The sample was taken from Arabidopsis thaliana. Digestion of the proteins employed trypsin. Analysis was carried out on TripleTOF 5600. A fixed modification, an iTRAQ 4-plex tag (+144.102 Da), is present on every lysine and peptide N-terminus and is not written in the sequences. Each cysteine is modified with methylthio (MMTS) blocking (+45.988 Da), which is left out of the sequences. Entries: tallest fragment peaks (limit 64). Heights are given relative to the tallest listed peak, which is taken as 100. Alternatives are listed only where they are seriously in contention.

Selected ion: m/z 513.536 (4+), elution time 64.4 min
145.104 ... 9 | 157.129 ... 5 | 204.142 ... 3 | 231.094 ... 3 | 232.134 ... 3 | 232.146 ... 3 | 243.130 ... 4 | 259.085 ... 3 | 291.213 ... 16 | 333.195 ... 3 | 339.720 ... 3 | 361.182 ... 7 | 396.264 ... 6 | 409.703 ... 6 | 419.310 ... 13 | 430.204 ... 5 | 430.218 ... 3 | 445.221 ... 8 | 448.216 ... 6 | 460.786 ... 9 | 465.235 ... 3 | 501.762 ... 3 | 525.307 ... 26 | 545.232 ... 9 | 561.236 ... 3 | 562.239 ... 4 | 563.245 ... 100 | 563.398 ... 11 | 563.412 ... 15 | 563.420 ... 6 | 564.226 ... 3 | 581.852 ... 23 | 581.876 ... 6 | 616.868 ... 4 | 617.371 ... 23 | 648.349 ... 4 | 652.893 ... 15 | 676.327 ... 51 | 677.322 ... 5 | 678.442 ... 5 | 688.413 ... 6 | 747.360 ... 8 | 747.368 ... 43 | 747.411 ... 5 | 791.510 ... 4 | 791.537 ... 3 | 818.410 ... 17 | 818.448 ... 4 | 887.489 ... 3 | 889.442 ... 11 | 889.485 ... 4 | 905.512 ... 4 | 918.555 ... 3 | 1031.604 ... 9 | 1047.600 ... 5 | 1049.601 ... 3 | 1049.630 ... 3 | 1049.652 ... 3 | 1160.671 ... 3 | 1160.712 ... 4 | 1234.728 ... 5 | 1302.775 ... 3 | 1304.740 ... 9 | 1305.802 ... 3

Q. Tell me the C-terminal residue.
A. K, lysine.

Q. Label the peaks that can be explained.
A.
291.21	y1+ +K
563.41	y2+ +K
678.44	y3+ +D
339.72	y3++
791.51	y4+ +L
396.26	y4++
460.79	y5++ +E
1049.60	y6+ +E
525.31	y6++
581.85	y7++ +I
617.37	y8++ +A
652.89	y9++ +A
688.41	y10++ +A
361.18	b2+ +SE
448.22	b3+ +S
563.25	b4+ +D
676.33	b5+ +L
747.37	b6+ +A
818.41	b7+ +A
889.44	b8+ +A
1031.60	y6-H2O+
430.20	b3-H2O+
545.23	b4-H2O+
333.20	a2+

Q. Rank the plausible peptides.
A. SESDLAAAIEELDKK
Certainty: 99%

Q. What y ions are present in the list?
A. y1, y2, y3, y4, y5, y6, y7, y8, y9 and y10.

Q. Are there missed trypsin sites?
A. Number missed: 1, directly after K14.